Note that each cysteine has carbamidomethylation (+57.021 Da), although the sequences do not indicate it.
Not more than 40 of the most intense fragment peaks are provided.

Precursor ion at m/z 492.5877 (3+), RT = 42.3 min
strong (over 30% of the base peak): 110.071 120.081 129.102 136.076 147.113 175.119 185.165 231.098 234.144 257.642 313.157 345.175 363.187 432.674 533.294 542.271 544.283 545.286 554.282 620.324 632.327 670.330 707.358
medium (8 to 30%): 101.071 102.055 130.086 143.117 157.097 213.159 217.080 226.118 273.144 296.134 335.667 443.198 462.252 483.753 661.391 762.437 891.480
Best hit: ASHFVQVSSAVESK
Chance of being right: 99%
Mods: none
Molecular formula: C64H102N18O22
Calculated mass: 1474.7416 Da
Mass error: -0.2 ppm
Intensity explained: 50%
Bond coverage: 11 of 13
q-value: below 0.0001
Observed mass: 1474.741 Da
Order not fixed by the main ion series: A1-H3
Fragment assignments:
101.071  imm Q
102.055  imm E
110.071  imm H
120.081  imm F
129.102  y1-H2O
130.086  y1-NH3
147.113  y1
217.080  ES internal
234.144  y2
296.134  b3
335.667  b6++
345.175  y3-H2O
363.187  y3
443.198  b4
462.252  y4
533.294  y5
542.271  b5
620.324  y6
670.330  b6
707.358  y7

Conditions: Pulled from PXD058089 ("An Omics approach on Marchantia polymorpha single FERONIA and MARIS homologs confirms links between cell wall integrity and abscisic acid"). Species sampled: Marchantia polymorpha. For digestion, trypsin was used. Tandem mass spectra were obtained on Q Exactive Plus by means of HCD fragmentation.